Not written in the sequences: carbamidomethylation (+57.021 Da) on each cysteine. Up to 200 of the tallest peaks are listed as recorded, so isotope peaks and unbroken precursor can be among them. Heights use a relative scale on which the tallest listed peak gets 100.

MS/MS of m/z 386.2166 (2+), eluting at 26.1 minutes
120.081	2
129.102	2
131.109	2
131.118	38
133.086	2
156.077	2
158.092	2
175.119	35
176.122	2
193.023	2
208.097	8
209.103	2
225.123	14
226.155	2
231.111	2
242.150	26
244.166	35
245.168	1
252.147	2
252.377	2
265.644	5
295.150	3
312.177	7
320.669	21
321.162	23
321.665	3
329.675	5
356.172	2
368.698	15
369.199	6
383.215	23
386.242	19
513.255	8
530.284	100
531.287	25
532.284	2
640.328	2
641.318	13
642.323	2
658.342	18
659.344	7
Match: unidentified
Precursor neutral mass: 770.419 Da

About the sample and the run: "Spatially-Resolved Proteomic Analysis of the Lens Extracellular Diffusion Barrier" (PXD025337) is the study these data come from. The sample material stems from Bos taurus. The sample: material: lens cortex (laser capture microdissected). Digested with trypsin. Acquisition: HCD on Q Exactive Plus.